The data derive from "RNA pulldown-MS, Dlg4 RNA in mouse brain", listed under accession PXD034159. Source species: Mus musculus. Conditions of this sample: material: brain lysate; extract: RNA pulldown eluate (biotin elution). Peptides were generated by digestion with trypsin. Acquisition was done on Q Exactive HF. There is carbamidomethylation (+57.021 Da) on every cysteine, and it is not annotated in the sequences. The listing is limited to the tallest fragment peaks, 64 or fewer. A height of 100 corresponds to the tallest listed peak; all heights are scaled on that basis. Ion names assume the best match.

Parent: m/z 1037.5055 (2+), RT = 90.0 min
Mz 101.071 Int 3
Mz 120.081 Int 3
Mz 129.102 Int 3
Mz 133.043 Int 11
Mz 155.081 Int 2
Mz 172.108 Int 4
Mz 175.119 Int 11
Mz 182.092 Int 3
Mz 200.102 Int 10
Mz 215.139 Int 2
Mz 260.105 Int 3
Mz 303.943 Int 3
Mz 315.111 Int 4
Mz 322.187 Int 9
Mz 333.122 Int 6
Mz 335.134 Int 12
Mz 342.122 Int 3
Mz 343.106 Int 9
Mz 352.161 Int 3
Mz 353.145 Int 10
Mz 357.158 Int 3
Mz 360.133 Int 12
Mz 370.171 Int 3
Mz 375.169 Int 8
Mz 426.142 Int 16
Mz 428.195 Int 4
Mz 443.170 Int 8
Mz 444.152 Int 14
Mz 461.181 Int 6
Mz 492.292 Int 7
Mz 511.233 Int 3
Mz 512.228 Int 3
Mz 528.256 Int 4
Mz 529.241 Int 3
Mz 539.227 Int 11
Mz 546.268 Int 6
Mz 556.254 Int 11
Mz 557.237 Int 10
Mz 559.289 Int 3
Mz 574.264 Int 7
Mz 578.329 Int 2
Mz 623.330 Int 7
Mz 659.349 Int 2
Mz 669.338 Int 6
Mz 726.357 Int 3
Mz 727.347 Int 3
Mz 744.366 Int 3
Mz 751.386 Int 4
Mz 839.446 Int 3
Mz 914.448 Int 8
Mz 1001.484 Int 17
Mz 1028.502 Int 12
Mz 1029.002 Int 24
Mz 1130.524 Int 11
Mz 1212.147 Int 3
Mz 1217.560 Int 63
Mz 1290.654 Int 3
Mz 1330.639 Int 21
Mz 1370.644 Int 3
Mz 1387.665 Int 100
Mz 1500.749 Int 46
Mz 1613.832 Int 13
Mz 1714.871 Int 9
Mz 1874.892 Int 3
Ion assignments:
175.119 y1 +R
322.187 y2 +F
492.292 y4 +GI
623.330 y5 +M
751.386 y6 +Q
914.448 y7 +Y
1001.484 y8 +S
1130.524 y9 +E
1217.560 y10 +S
1330.639 y11 +I
1387.665 y12 +G
1500.749 y13 +L
1613.832 y14 +L
1714.871 y15 +T
1874.892 y16 +C
200.102 b2 +QA
360.133 b3 +C
461.181 b4 +T
574.264 b5 +L
744.366 b7 +LG
1370.644 y12-NH3
182.092 b2-H2O
342.122 b3-H2O
343.106 b3-NH3
443.170 b4-H2O
444.152 b4-NH3
556.254 b5-H2O
557.237 b5-NH3
669.338 b6-H2O
726.357 b7-H2O
727.347 b7-NH3
839.446 b8-H2O
101.071 a1
172.108 a2
546.268 a5
1028.502 precursor-H2O++
215.139 internal TL
260.105 internal QM
315.111 internal ACT-H2O
333.122 internal ACT
357.158 internal CTL-H2O
375.169 internal CTL
120.081 imm. F
133.043 imm. C(cam)
1029.002 precursor-H2O++ M+1
Likeliest peptide: QACTLLGISESYQMGIFR - 99%
PTMs: only the fixed ones | Formula: C90H144N24O28S2 | Calculated monoisotopic mass: 2073.0023 Da | Precursor mass error: -2.8 ppm | Matched intensity: 85% | Protein: Unconventional myosin-Va (Myo5a, Q99104) | Location: 310-327 | Protein's organism: Mus musculus | Measured neutral mass: 2072.996 Da | Order not shown by the fragments: Q1-A2, G15-I16